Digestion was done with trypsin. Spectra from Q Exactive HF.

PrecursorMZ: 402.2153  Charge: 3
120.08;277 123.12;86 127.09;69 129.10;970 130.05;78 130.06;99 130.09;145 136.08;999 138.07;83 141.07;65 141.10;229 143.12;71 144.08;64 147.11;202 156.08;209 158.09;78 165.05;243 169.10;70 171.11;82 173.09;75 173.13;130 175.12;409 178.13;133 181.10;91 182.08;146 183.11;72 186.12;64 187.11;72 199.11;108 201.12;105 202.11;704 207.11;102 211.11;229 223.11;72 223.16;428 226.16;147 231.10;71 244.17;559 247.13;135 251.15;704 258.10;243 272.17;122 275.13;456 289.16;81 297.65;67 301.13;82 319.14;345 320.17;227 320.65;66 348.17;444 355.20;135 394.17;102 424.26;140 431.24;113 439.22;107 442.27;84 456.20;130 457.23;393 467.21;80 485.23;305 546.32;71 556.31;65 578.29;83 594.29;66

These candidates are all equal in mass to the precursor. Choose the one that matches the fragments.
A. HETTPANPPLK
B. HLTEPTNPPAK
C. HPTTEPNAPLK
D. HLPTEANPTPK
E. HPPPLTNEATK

Selected: D, HLPTEANPTPK.

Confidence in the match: 0.99
Fragment assignments:
m/z 129.10: y1-H2O
m/z 130.09: y1-NH3
m/z 147.11: y1
m/z 223.16: a2
m/z 226.16: y2-H2O
m/z 244.17: y2
m/z 251.15: b2
m/z 424.26: y4-H2O
m/z 431.24: b4-H2O
m/z 442.27: y4
m/z 556.31: y5
m/z 578.29: b5